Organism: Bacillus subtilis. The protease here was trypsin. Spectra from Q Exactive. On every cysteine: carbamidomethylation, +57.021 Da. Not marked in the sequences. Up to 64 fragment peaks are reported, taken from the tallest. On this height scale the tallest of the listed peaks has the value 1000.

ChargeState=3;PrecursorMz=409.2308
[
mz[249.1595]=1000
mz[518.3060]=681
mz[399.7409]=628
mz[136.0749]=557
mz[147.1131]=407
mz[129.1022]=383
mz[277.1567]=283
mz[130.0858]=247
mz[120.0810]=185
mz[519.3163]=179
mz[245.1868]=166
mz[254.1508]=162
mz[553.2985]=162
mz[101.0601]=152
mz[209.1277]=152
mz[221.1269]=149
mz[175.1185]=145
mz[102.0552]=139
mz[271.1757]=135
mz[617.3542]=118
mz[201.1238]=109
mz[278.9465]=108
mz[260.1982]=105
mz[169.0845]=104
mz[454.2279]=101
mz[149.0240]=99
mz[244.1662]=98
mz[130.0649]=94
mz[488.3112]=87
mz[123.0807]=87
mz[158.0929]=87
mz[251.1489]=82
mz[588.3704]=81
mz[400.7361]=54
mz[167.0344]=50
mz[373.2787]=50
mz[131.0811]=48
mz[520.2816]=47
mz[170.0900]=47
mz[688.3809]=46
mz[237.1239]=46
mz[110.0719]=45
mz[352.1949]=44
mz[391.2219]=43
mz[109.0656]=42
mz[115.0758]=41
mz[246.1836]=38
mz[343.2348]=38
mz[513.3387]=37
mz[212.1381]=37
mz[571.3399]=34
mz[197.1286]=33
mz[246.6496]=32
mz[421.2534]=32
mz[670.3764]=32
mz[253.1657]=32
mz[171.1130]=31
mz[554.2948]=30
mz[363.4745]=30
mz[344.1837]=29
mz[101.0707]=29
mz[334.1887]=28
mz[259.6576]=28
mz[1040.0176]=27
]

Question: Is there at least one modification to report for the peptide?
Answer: No reportable modification.

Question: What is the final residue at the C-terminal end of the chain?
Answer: That is lysine (K).

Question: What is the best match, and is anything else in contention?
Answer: LHTVSAEDLLK [99%]

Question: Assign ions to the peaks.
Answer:
102.0552	immonium E
110.0719	immonium H
129.1022	y1-H2O
130.0858	y1-NH3
147.1131	y1
251.1489	b2
260.1982	y2
334.1887	b3-H2O
352.1949	b3
373.2787	y3
488.3112	y4
520.2816	b5-H2O
617.3542	y5
670.3764	y6-H2O
688.3809	y6

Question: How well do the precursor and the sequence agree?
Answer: The mass error is -0.7 ppm, as the calculated m/z is 409.2311.

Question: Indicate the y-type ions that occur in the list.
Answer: y1, y2, y3, y4, y5 and y6.